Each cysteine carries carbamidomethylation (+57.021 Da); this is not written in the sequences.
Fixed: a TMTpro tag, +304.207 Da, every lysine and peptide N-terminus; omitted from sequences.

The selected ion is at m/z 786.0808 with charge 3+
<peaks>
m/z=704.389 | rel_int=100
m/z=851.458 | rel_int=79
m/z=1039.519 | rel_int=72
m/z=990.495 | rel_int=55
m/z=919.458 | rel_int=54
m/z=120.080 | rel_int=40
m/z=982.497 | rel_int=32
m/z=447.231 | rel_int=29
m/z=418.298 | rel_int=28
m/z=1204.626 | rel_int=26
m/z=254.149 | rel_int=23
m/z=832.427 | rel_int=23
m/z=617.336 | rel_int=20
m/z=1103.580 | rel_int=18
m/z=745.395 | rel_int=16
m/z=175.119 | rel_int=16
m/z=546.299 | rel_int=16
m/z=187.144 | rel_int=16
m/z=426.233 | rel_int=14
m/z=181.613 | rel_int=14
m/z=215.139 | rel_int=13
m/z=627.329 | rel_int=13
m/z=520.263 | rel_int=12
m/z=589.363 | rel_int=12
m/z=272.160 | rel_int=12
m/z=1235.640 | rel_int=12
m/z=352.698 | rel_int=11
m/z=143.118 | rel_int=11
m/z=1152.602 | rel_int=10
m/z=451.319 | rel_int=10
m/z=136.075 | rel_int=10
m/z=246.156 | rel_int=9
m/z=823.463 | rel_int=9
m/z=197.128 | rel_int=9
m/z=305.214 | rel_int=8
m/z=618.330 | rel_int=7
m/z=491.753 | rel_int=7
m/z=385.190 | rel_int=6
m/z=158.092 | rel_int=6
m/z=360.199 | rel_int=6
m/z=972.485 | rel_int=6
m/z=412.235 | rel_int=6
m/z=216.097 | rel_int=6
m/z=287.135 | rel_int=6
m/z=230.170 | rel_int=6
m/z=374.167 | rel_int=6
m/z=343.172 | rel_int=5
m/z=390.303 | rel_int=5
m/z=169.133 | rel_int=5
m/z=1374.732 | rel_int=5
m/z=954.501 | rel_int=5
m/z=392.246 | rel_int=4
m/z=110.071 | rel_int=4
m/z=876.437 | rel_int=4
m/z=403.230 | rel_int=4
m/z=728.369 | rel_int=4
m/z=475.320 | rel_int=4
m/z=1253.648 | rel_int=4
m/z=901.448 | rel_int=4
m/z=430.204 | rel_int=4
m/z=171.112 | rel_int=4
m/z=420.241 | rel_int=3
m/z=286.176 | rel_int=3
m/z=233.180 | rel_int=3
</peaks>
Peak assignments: 175.119 = y1 +R | 246.156 = y2 +A | 360.199 = y3 +N | 447.231 = y4 +S | 546.299 = y5 +V | 617.336 = y6 +A | 745.395 = y7 +Q | 832.427 = y8 +S | 919.458 = y9 +S | 990.495 = y10 +A | 1103.580 = y11 +L | 1204.626 = y12 +T | 1374.732 = y14 +GI | 418.298 = b1 +L | 475.320 = b2 +G | 589.363 = b3 +N | 704.389 = b4 +D | 851.458 = b5 +F | 982.497 = b6 +M | 1039.519 = b7 +G | 1152.602 = b8 +I | 1253.648 = b9 +T | 158.092 = y1-NH3 | 343.172 = y3-NH3 | 430.204 = y4-NH3 | 728.369 = y7-NH3 | 901.448 = y9-H2O | 972.485 = y10-H2O | 1235.640 = b9-H2O | 390.303 = a1 | 823.463 = a5 | 954.501 = a6 | 143.118 = internal-GI-CO | 171.112 = internal-GI | 187.144 = internal-IT-CO | 197.128 = internal-IT-H2O | 215.139 = internal-IT | 216.097 = internal-SQ | 254.149 = internal-GIT-H2O | 272.160 = internal-GIT | 286.176 = internal-TLA | 287.135 = internal-SQA | 374.167 = internal-ASSQ | 120.080 = imm. F | 305.214 = cleaved tag
Proposed peptide: LGNDFMGITLASSQAVSNAR
Match confidence: near certain
Alternatives: -
Monoisotopic mass: 2355.2177 Da | Precursor mass error: +1.2 ppm | Explained intensity: 85% | Bond coverage: 19 of 19 | Protein: Glyoxalase domain-containing protein 4 (GLOD4, Q9HC38) | Residues: 97-116 | Organism: Homo sapiens | Observed mass: 2355.221 Da | Order taken from the database: none

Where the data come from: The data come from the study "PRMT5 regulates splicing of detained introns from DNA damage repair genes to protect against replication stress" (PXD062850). Sampled organism(s): Homo sapiens. Recorded for this sample: material: Merkel cell carcinoma cells. Proteins were cut into peptides with trypsin. Precursors were fragmented using HCD; instrument: Orbitrap Eclipse.